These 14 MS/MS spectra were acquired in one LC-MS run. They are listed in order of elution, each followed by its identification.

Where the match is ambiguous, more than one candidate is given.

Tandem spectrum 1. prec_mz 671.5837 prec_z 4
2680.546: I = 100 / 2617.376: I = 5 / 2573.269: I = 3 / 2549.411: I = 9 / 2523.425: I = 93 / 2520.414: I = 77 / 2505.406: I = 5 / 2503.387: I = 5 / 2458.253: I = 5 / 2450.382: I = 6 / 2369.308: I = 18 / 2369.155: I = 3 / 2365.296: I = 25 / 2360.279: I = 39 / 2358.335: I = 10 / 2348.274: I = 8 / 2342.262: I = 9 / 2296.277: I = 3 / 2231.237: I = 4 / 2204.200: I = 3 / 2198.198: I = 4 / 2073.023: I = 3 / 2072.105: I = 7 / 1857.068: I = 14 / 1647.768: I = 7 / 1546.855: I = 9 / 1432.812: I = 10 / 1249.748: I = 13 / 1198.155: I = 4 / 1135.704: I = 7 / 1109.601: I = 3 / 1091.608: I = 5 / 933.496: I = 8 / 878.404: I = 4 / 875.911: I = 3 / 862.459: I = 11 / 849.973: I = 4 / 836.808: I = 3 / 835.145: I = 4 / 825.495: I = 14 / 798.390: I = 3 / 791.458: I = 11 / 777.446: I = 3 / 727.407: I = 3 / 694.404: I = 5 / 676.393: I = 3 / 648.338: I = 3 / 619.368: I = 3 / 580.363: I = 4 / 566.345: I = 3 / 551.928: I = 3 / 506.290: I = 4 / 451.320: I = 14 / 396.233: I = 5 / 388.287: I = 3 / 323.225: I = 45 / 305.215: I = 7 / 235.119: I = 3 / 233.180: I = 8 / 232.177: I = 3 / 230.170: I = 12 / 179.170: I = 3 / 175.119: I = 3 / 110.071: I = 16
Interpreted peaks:
y1 +K[TMTpro] 451.32
y2 +E 580.36
y3 +N 694.40
y4 +P 791.46
y4(2+) 396.23
y11(3+) 551.93
y12(2+) +P 875.91
b2 +[TMTpro]-SN 506.29
b3 +L 619.37
b4 +G 676.39
b6 +AD 862.46
b7 +A 933.50
b10(2+) +PHQ 648.34
b13(2+) +NGE 798.39
b14(2+) +C[Carbamidomethyl] 878.40
imm H 110.07
whole tag 305.22
Shortlist:
* [TMTpro]-SNLGADAPHQNGEC[Carbamidomethyl]HPNEK[TMTpro]: probable

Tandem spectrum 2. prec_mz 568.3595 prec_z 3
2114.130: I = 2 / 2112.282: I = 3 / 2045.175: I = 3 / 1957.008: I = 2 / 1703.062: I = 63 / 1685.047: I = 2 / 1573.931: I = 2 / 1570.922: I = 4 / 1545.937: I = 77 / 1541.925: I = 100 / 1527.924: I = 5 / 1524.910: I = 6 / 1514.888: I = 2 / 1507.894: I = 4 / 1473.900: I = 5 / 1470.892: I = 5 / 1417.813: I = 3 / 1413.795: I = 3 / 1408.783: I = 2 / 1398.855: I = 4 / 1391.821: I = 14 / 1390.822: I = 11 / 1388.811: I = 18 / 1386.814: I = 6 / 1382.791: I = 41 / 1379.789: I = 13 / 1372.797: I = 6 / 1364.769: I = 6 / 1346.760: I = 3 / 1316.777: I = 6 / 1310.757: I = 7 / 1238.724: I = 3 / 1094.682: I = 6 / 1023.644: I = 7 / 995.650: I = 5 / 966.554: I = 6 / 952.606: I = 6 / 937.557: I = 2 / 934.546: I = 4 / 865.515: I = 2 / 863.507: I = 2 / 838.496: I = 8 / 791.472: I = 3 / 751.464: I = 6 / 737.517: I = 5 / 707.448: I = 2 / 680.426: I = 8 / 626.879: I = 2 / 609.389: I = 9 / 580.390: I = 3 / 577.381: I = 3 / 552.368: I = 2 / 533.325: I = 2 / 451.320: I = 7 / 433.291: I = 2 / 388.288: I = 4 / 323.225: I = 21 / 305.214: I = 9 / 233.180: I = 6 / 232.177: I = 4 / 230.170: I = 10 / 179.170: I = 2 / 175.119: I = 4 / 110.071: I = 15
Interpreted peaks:
y1 +K[TMTpro] 451.32
y4 +NSV 751.46
y5 +S 838.50
y6 +Q 966.55
b1 +[TMTpro]-K[TMTpro] 737.52
b2(2+) +Q 433.29
b3 +S 952.61
b6(2+) +NSV 626.88
parent 1703.06
whole tag 305.21
Shortlist:
* [TMTpro]-K[TMTpro]QSNSVK[TMTpro]: probable

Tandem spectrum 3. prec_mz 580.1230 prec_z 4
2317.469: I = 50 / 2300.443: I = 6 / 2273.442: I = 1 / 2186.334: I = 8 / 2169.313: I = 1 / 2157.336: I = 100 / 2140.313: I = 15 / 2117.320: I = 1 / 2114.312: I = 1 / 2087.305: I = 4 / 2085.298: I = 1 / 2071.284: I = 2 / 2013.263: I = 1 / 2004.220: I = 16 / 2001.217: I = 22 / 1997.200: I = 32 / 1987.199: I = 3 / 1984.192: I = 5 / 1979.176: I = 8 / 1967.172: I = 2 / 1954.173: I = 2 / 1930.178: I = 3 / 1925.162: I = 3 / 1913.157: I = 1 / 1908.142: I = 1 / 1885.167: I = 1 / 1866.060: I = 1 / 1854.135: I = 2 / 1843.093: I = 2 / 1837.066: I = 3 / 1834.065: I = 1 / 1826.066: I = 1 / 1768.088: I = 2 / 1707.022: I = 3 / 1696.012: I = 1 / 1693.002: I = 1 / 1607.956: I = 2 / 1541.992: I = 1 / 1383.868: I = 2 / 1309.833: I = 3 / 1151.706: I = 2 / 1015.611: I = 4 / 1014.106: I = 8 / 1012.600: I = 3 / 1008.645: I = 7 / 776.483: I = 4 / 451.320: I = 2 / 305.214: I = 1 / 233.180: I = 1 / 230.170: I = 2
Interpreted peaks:
y1 +K[TMTpro] 451.32
y4 +PEV 776.48
y6 +TK[TMTpro] 1309.83
b3 +[TMTpro]-RK[TMTpro]D 1008.65
b5 +TK[TMTpro] 1541.99
b7 +PE 1768.09
parent 2317.47
whole tag 305.21
Shortlist:
* [TMTpro]-RK[TMTpro]DTK[TMTpro]PEVK[TMTpro]: probable

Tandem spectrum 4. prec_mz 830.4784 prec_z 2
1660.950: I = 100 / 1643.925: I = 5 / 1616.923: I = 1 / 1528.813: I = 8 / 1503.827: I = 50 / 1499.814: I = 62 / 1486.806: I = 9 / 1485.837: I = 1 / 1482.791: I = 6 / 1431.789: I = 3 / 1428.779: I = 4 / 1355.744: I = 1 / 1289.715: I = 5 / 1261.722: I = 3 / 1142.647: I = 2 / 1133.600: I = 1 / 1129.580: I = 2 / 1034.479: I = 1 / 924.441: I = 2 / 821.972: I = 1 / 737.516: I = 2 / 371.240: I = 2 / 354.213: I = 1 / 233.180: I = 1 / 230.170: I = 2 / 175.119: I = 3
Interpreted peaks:
y1 +R 175.12
y3 +PV 371.24
b1 +[TMTpro]-K[TMTpro] 737.52
b5 1142.65
b6 +F 1289.72
b8 +PV 1485.84
y3-17 354.21
a6 1261.72
parent-17(2+) 821.97
Shortlist:
* [TMTpro]-K[TMTpro]GTC[Carbamidomethyl]SFPVR: probable

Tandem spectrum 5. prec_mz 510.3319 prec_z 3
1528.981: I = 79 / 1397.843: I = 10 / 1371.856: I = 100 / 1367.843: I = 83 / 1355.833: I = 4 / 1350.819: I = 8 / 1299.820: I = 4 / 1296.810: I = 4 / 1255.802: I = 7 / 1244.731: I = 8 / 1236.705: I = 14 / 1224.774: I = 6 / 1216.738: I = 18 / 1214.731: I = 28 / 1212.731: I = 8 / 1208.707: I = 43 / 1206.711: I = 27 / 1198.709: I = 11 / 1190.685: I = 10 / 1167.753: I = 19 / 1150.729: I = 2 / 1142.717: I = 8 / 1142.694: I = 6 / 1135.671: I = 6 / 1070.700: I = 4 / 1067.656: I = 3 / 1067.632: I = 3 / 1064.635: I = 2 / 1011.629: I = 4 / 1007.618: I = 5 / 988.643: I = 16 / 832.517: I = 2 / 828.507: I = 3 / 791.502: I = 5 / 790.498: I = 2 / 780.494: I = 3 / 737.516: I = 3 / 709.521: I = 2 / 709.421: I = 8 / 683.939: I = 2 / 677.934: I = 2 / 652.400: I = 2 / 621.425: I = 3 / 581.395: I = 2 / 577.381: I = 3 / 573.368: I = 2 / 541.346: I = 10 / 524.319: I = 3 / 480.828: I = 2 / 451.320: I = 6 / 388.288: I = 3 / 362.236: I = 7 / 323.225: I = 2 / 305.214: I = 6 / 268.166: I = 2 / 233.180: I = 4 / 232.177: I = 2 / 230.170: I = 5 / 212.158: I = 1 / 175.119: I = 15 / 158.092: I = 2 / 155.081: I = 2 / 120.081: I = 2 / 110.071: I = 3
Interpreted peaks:
y1 +R 175.12
y5 541.35
y7 +PK[TMTpro] 1070.70
y8 +P 1167.75
b1 +[TMTpro]-G 362.24
b4 +PPK[TMTpro] 988.64
b6 +PG 1142.72
b7 +I 1255.80
b8(2+) +V 677.93
y1-17 158.09
y5-17 524.32
y8-17 1150.73
parent 1528.98
whole tag 305.21
Shortlist:
* [TMTpro]-GPPK[TMTpro]PGIVR: probable

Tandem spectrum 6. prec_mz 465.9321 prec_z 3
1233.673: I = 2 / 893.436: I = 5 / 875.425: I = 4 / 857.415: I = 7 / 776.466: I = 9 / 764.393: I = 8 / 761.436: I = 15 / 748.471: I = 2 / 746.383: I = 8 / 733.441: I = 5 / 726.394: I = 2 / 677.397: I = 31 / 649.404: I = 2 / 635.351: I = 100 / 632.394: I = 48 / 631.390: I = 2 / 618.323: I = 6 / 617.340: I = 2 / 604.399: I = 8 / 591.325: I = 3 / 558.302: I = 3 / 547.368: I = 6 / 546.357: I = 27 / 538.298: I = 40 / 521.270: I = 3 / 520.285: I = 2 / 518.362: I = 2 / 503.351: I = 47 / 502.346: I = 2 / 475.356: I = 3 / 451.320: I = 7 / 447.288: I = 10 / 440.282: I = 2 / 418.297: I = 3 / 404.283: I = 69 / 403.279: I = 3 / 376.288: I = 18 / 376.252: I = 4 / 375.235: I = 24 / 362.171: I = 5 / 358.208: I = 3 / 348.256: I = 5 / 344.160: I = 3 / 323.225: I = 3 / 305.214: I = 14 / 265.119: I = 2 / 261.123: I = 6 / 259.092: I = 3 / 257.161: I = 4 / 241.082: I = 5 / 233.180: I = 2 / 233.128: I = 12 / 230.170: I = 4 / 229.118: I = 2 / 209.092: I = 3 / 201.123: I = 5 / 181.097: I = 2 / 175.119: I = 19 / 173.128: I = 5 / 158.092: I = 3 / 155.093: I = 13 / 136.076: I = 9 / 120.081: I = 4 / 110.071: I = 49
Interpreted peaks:
y1 +R 175.12
y3 +TV 375.24
y4 +Y 538.30
y5 +P 635.35
y6 +E 764.39
y7 +E 893.44
b1 +[TMTpro]-V 404.28
b2 +V 503.35
b3 +E 632.39
b4 +E 761.44
y1-17 158.09
y2-17 257.16
y3-17 358.21
y4-18 520.29
y4-17 521.27
y5-18 617.34
y5-17 618.32
y6-18 746.38
y7-18 875.43
a1 376.29
a2 475.36
a3 604.40
a4 733.44
TV-28 internal 173.13
TV internal 201.12
VE internal 229.12
PY-28 internal 233.13
EE-18 internal 241.08
EE internal 259.09
PY internal 261.12
YT internal 265.12
PYT-18 internal 344.16
PYT internal 362.17
imm Y 136.08
whole tag 305.21
Shortlist:
* [TMTpro]-VVEEPYTVR: confident

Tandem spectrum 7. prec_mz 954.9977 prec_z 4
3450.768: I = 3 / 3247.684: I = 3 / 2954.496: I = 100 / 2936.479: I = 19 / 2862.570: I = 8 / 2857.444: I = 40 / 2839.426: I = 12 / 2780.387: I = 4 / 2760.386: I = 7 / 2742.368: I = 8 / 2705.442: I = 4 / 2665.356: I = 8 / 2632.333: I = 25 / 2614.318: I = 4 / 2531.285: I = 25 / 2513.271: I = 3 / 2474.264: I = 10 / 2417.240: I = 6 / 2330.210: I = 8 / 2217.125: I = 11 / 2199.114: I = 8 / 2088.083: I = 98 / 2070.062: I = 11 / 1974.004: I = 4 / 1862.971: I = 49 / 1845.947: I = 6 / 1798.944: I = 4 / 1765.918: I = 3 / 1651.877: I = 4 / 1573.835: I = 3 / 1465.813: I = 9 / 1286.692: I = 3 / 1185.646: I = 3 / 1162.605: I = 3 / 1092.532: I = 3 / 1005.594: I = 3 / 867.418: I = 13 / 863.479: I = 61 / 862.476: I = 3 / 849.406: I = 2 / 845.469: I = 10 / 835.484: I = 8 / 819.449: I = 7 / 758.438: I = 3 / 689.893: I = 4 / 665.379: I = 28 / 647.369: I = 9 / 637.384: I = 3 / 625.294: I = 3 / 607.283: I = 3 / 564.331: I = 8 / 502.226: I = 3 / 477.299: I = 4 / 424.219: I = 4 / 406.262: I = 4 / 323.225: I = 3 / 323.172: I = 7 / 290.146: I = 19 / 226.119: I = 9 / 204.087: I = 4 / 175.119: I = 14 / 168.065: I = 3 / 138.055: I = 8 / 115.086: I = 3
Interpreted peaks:
y1 +R 175.12
y2 +D 290.15
y4 +PD 502.23
y12(2+) 689.89
y13 +S 1465.81
y15 +GE 1651.88
y16 +N 1765.92
y17 +P 1862.97
y19 +PQ 2088.08
y20 +E 2217.13
y21 +L 2330.21
y22 +S 2417.24
y23 +G 2474.26
y24 +G 2531.29
y25 +T 2632.33
y26 +Q 2760.39
y27 +P 2857.44
y28 +P 2954.50
b1 +[TMTpro]-T 406.26
b2 +A 477.30
b3 +S 564.33
b4 +T 665.38
b6 +PT 863.48
b9 +PPQ 1185.65
b10 +T 1286.69
y17-17 1845.95
y18-17 1974.00
y19-18 2070.06
y20-18 2199.11
y24-18 2513.27
y25-18 2614.32
y26-18 2742.37
y27-18 2839.43
y28-18 2936.48
b4-18 647.37
b6-18 845.47
a4 637.38
a6 835.48
PQ internal 226.12
PPQ internal 323.17
TPPQ internal 424.22
Shortlist:
* [TMTpro]-TASTPTPPQTGGSLEPQPNGESPQVAVIIRPDDR: confident

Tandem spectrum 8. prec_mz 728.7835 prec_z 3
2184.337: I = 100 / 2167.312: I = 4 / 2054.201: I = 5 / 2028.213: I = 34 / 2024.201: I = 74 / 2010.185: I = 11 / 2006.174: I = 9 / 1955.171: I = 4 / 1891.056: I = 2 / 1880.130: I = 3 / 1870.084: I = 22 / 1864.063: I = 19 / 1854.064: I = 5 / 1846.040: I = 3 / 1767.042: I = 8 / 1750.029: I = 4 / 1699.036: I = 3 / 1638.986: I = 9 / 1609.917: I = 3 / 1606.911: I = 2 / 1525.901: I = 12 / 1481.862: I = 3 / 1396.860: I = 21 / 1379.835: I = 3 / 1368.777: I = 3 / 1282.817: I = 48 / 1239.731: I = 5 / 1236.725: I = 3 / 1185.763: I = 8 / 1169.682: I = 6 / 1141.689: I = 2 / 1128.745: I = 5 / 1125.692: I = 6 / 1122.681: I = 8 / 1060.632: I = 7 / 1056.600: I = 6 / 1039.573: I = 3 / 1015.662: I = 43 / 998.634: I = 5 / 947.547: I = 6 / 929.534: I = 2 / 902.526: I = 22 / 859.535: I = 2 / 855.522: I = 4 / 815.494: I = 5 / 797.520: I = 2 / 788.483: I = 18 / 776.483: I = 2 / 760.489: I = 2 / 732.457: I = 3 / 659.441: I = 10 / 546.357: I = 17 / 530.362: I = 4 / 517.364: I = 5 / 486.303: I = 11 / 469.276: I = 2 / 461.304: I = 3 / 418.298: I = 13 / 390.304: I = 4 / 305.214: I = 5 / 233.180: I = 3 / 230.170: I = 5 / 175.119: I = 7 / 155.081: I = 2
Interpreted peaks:
y1 +R 175.12
y4 +PLT 486.30
y6 +PK[TMTpro] 1015.66
y7 +L 1128.75
y8 +G 1185.76
y9 +P 1282.82
y10 +N 1396.86
y11 +E 1525.90
y12 +L 1638.99
y13 +Q 1767.04
b1 +[TMTpro]-L 418.30
b2 +Q 546.36
b3 +L 659.44
b4 +E 788.48
b5 +N 902.53
b7 +PG 1056.60
b8 +L 1169.68
b10 +PK[TMTpro] 1699.04
y4-17 469.28
y6-17 998.63
y10-17 1379.84
y13-17 1750.03
b7-17 1039.57
a1 390.30
a4 760.49
a8 1141.69
parent 2184.34
PG internal 155.08
PK[TMTpro] internal 530.36
PGLPK[TMTpro] internal 797.52
whole tag 305.21
Shortlist:
* [TMTpro]-LQLENPGLPK[TMTpro]PLTR: confident

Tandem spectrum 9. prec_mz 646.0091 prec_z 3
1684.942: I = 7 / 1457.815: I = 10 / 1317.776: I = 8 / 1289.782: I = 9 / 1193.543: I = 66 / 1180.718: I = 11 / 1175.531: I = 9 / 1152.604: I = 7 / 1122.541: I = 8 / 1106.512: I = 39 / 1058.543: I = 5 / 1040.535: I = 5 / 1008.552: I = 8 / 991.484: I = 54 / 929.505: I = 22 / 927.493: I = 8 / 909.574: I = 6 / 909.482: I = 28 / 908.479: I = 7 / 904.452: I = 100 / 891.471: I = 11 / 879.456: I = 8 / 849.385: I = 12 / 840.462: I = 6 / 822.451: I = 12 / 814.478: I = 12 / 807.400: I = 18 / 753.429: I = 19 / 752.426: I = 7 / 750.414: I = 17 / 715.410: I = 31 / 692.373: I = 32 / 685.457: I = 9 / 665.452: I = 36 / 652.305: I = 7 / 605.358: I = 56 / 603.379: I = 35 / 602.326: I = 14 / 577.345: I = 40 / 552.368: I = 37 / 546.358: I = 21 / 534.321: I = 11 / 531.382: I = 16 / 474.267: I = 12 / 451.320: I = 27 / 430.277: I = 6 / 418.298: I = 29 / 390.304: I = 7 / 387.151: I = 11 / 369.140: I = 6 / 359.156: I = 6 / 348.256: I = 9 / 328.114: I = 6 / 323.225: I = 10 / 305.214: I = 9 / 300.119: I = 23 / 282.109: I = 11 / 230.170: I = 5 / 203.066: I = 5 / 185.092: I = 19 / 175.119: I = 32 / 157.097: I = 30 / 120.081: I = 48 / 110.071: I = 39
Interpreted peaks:
y1 +R 175.12
y4 +AID 474.27
y5 +Q 602.33
y6 +L 715.41
y7 +V 814.48
y8 +D 929.51
b1 +[TMTpro]-L 418.30
b2 +Q 546.36
b3 +G 603.38
b4 +M[Oxidation] 750.41
b5 +E 879.46
b7 +QD 1122.54
y9-17 1040.54
b7-64 1058.54
a1 390.30
whole tag 305.21
Shortlist:
* [TMTpro]-LQGM[Oxidation]EQDVLQAIDR: confident
Looks chimeric with: [TMTpro]-ASAAFSSVGSVITK[TMTpro], charge 3, m/z 645.05; its peaks: y1 451.32, b3 534.32, y2 552.37, b4 605.36, y3 665.45, b5 752.43

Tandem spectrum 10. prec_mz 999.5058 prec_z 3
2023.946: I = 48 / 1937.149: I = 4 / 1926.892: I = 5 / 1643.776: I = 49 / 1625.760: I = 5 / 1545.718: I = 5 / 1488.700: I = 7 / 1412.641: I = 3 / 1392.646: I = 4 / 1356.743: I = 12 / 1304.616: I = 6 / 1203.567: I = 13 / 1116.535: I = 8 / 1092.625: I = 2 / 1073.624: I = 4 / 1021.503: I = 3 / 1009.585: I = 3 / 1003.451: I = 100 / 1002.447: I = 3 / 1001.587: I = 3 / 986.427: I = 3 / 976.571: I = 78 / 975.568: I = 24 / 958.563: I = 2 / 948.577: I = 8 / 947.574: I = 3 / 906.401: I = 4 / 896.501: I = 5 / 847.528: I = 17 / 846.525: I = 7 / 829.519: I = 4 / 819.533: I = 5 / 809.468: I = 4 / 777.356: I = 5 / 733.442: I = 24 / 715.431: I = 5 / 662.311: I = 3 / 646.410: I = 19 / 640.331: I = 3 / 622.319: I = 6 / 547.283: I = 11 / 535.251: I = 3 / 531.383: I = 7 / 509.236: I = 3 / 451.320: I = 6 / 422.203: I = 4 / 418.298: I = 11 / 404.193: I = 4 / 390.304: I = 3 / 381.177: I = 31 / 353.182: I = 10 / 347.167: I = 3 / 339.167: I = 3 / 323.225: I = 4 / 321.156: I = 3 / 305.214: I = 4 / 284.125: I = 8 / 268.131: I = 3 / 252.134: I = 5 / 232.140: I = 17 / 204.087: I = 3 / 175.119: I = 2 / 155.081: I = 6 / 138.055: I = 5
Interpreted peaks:
y1 +R 175.12
y2 +G 232.14
y3 +D 347.17
y5 +TV 547.28
y6 +D 662.31
y9 +PEN 1002.45
b1 +[TMTpro]-L 418.30
b2 +L 531.38
b3 +D 646.41
b4 +S 733.44
b5 +L 846.53
b6 +E 975.57
b4-18 715.43
a1 390.30
a6 947.57
PPG internal 252.13
PGE internal 284.13
PGPS internal 339.17
EPPG internal 381.18
PPGEPG internal 535.25
whole tag 305.21
Shortlist:
* [TMTpro]-LLDSLEPPGEPGPSTSIPENDTVDGR: probable

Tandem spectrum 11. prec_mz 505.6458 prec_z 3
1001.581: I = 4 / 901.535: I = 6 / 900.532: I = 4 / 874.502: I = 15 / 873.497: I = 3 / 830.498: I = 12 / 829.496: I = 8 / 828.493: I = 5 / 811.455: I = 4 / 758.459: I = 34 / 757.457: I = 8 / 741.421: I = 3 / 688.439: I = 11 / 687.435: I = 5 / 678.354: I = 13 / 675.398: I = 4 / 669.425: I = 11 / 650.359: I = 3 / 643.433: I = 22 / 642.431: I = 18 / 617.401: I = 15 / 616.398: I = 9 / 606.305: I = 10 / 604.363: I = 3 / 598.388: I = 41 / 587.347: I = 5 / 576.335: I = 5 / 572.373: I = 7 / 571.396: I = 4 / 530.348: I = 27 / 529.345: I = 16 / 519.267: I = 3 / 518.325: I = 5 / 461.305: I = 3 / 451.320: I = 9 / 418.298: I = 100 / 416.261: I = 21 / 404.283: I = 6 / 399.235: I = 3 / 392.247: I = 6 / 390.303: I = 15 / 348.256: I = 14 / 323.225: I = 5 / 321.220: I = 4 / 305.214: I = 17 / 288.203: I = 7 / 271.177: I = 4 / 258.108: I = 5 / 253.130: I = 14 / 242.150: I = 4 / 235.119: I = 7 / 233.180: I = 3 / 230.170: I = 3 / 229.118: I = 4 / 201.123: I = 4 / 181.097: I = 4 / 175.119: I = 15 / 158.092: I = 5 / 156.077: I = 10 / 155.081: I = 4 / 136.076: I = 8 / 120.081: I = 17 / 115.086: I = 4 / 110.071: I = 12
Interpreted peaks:
y1 +R 175.12
y2 +I 288.20
y3 +Q 416.26
y4 +L 529.35
y5 +L 642.43
y6 +D 757.46
y7 +A 828.49
b1 +[TMTpro]-L 418.30
b3 +PT 616.40
b4 +A 687.44
b6 +AD 873.50
y1-17 158.09
y2-17 271.18
y3-17 399.24
b3-18 598.39
b4-18 669.43
a1 390.30
DL-28 internal 201.12
DL internal 229.12
LQ internal 242.15
AAD internal 258.11
whole tag 305.21
Shortlist:
* [TMTpro]-LPTAADLLQIR: confident

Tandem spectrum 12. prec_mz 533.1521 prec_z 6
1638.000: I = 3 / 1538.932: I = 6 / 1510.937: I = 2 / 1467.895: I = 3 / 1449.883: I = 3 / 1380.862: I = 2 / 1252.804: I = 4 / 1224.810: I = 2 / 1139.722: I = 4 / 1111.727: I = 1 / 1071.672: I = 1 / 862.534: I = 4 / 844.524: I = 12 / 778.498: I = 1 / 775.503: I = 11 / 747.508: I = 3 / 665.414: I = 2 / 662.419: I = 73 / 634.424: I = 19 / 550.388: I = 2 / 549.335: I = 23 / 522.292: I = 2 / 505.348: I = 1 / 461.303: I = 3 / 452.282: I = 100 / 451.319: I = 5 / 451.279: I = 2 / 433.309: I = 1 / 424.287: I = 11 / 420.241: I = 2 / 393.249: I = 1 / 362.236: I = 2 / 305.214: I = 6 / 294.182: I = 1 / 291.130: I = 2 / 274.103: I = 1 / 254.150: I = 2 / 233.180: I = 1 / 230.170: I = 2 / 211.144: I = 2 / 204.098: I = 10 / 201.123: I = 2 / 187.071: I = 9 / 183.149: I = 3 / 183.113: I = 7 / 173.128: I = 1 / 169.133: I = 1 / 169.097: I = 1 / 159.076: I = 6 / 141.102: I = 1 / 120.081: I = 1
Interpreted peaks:
y1 +K[TMTpro] 451.32
y2 +V 550.39
y3 +D 665.41
y4 +L 778.50
y7 +PPV 1071.67
b1 +[TMTpro]-G 362.24
b2 +V 461.30
b9 1139.72
b10 +L 1252.80
b11 +Q 1380.86
b12 +S 1467.90
b13 +A 1538.93
b14 +V 1638.00
b12-18 1449.88
a2 433.31
a9 1111.73
a10 1224.81
a13 1510.94
whole tag 305.21
Shortlist:
* [TMTpro]-GVAGALRPLLQSAVPATSEPPVLDVK[TMTpro]: probable

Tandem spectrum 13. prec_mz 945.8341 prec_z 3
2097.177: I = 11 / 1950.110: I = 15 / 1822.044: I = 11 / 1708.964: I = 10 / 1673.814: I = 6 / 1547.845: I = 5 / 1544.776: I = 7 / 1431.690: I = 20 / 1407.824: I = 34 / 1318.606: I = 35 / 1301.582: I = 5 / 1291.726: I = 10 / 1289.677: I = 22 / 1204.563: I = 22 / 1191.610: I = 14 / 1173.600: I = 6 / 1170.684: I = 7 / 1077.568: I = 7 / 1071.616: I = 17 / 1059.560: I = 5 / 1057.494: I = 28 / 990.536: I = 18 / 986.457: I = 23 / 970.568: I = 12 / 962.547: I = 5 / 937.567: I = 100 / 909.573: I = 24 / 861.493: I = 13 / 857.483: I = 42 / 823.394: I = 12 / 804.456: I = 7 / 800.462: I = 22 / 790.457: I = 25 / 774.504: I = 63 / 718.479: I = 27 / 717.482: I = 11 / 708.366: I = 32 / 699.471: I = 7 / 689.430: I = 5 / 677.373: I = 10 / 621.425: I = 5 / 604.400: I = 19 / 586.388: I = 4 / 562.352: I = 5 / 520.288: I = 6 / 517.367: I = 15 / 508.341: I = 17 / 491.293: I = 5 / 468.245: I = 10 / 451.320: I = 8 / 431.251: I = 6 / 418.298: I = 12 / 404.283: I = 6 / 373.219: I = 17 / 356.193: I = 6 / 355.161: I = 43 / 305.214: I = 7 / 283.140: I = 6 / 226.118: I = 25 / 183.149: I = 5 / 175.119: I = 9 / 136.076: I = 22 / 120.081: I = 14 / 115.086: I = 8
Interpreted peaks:
y1 +R 175.12
y3 +PT 373.22
y4 +F 520.29
y6 +ST 708.37
y7 +D 823.39
y8 +Y 986.46
y9 +A 1057.49
y10 +F 1204.56
y11 +N 1318.61
y12 +L 1431.69
y13 +L 1544.78
y14 +E 1673.81
b1 +[TMTpro]-L 418.30
b2 +V 517.37
b3 +S 604.40
b4 +I 717.48
b5 +G 774.50
b6 +Y 937.57
b9 +PQE 1291.73
y3-17 356.19
y11-17 1301.58
b3-18 586.39
b4-18 699.47
a6 909.57
PQ internal 226.12
PQE internal 355.16
PQEL internal 468.25
imm F 120.08
imm Y 136.08
whole tag 305.21
Shortlist:
* [TMTpro]-LVSIGYPQELLNFAYDSTFPTR: confident

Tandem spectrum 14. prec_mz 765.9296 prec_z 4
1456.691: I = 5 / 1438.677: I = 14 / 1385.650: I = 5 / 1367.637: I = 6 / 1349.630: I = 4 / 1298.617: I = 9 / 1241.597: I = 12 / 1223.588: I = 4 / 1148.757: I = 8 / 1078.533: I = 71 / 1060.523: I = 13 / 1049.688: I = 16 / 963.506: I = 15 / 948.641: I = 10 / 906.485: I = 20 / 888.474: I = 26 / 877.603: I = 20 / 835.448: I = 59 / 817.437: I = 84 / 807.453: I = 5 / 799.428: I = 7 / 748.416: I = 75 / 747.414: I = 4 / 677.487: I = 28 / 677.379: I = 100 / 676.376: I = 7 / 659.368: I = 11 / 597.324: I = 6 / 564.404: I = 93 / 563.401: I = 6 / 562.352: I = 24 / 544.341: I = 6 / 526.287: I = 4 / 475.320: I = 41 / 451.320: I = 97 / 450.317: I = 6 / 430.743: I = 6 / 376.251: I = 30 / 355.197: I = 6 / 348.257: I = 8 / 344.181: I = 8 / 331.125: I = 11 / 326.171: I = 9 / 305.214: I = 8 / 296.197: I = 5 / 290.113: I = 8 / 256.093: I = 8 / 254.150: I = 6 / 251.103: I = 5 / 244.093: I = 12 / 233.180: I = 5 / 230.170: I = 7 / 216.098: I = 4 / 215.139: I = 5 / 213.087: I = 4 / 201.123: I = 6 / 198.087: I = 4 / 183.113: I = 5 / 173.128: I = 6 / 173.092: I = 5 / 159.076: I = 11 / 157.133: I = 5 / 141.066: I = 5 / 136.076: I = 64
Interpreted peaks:
y1 +K[TMTpro] 451.32
y2 +I 564.40
y3 +L 677.49
y5 +IS 877.60
y6 +A 948.64
y7 +T 1049.69
y8 +V 1148.76
b1 +[TMTpro]-A 376.25
b2 +V 475.32
b3 +S 562.35
b4 +D 677.38
b5 +A 748.42
b6 +S 835.45
b7 +A 906.49
b8 +G 963.51
b9 +D 1078.53
b10 +Y 1241.60
b11 +G 1298.62
b12 +S 1385.65
b13 +A 1456.69
b3-18 544.34
b4-18 659.37
b6-18 817.44
b7-18 888.47
b9-18 1060.52
b10-18 1223.59
b12-18 1367.64
b13-18 1438.68
a1 348.26
a6 807.45
AS-18 internal 141.07
AS internal 159.08
TA internal 173.09
VT-28 internal 173.13
VT-18 internal 183.11
SAG-18 internal 198.09
VT internal 201.12
TL internal 215.14
SAG internal 216.10
AGD internal 244.09
IET-18 internal 326.17
SAGD internal 331.13
IET internal 344.18
imm Y 136.08
whole tag 305.21
Shortlist:
* [TMTpro]-AVSDASAGDYGSAIETLVTAISLIK[TMTpro]: confident

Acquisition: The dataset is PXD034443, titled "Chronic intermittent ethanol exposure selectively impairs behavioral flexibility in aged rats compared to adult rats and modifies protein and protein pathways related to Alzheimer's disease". This sample is of Rattus norvegicus origin. The sample: material: hippocampus; time: aged (70 weeks old at start); tmt mix: ethanol gavage and water gavage rats; fraction: 16. The sample was digested using trypsin. These spectra were measured on Q Exactive HF.